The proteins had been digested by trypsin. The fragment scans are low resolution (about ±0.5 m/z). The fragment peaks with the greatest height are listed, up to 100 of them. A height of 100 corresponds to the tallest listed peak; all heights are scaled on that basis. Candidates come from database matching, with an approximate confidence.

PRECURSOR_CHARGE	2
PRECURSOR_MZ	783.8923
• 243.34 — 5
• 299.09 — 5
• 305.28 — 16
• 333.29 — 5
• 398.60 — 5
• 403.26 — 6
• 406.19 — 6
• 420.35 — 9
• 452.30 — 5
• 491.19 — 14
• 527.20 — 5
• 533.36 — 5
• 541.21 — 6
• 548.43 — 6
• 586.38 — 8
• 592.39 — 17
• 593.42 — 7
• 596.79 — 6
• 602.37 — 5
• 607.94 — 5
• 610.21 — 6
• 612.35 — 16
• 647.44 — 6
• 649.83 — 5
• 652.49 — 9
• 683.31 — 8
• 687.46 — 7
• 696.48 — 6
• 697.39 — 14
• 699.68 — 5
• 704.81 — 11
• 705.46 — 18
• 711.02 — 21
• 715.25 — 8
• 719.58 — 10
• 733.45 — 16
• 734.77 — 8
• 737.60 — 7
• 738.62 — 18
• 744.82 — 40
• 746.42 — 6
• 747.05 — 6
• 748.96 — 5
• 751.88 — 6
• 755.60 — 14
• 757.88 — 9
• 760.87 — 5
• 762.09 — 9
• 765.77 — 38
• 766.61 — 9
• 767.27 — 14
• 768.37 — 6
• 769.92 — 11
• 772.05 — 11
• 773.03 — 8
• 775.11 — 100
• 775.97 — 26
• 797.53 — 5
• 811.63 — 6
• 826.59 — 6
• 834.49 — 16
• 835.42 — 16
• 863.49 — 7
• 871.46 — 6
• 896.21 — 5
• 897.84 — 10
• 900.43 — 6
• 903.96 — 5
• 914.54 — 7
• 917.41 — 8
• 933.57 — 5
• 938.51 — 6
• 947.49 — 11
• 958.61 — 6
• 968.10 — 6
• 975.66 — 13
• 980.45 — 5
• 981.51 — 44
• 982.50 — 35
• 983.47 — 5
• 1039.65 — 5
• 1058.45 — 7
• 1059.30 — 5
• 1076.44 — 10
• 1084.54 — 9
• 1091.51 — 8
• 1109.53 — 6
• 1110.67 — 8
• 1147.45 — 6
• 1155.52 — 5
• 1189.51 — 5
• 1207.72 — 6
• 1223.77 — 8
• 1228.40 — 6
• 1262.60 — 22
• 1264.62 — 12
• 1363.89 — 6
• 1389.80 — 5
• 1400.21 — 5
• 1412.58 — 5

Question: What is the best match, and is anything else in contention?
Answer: GTNANKFEITADTGK [99%]

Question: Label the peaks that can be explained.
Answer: 305.28: y3, 420.35: y4, 592.39: y6, 705.46: y7, 834.49: y8, 981.51: y9, 1223.77: y11, 612.35: y11^2, 755.60: y14^2, 586.38: b6, 733.45: b7, 975.66: b9, 1262.60: b12, 711.02: b14^2, 403.26: y4-NH3, 687.46: y7-H2O, 958.61: b9-NH3, 491.19: y5 or y9^2, 775.11: p-H2O^2, 593.42: y6 iso1, 982.50: y9 iso1

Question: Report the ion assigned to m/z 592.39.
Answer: The peak at m/z 592.39 is assigned to y6, which represents the last 6 residues (TADTGK), charge 1+.

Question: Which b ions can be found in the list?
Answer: b6, b7, b9, b12 and b14.

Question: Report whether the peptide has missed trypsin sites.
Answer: Total missed: 1 (after K6).